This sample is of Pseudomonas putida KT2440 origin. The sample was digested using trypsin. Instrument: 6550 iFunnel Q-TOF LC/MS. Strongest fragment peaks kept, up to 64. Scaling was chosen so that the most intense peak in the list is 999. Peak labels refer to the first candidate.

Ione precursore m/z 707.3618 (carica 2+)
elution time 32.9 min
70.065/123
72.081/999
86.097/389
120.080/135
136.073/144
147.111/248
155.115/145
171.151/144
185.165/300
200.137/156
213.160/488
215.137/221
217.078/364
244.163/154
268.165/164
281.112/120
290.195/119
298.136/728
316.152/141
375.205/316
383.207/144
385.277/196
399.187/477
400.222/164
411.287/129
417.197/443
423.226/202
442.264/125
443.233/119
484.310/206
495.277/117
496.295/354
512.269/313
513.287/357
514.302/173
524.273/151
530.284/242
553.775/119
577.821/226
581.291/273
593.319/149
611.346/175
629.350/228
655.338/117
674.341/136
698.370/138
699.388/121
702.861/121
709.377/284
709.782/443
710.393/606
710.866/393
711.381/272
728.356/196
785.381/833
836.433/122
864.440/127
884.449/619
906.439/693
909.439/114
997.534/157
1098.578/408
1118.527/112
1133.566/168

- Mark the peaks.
  y1 = 147.111, y3 = 423.226, y4 = 524.273, y5 = 581.291, y6 = 728.356, y7 = 785.381, y8 = 884.449, y9 = 997.534, y10 = 1098.578, b2 = 217.078, b3 = 316.152, b4 = 417.197, b5 = 530.284, b6 = 629.350, b3-18 = 298.136, b4-18 = 399.187, b5-18 = 512.269, b6-18 = 611.346, precursor-18^2 = 698.370, internal LV-28 = 185.165, internal LV = 213.160, internal TL = 215.137, immonium V = 72.081, immonium L/I = 86.097, immonium F = 120.080

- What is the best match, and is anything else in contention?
  DTVTLVGFGTFEK (very high)

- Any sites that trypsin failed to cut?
  No.

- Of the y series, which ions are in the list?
  y1, y3, y4, y5, y6, y7, y8, y9 and y10.

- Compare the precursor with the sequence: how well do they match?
  theoretical_mz=707.3666; error=-6.9 ppm.